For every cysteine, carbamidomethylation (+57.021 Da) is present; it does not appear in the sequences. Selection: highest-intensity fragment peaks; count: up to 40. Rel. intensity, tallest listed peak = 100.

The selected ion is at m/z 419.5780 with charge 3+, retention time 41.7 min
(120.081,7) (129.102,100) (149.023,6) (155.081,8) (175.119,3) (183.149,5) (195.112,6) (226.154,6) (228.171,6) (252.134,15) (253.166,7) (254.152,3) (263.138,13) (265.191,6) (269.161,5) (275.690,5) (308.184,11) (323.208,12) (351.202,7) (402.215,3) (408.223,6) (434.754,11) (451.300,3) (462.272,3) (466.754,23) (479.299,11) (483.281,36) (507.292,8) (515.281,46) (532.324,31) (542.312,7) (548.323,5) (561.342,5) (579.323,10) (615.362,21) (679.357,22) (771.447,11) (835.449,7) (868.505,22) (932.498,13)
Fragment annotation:
| m/z | ion |
|---|---|
| 263.138 | y2+ +PF |
| 532.324 | y4+ +IR |
| 679.357 | y5+ +M[Oxidation] |
| 835.449 | y7+ +GV |
| 932.498 | y8+ +P |
| 466.754 | y8++ |
| 515.281 | y9++ +P |
| 579.323 | y10++ +K |
| 228.171 | b2+ +VK |
| 479.299 | b5+ +PPG |
| 402.215 | y3-NH3+ |
| 615.362 | y5-CH4SO+ |
| 771.447 | y7-CH4SO+ |
| 868.505 | y8-CH4SO+ |
| 434.754 | y8-CH4SO++ |
| 483.281 | y9-CH4SO++ |
| 462.272 | b5-NH3+ |
| 561.342 | b6-NH3+ |
| 451.300 | a5+ |
| 252.134 | int PPG |
| 323.208 | int KPP |
| 351.202 | int PPGV |
| 120.081 | F immonium |
Proposed peptide: VKPPGVM[Oxidation]IRPF
P(correct): 0.99
Modified residues: oxidation on M7
Chemical formula: C59H97N15O13S
Monoisotopic mass: 1255.7111 Da
Error: +0.9 ppm
Intensity explained: 63%
Protein match: Protein ATP1B4 (ATP1B4, Q9UN42)
Position in protein: 149-159
Protein's organism: Homo sapiens
Residues the ladder does not order: I8-R9, P10-F11

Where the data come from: This one is from Homo sapiens. Precursors were fragmented using HCD.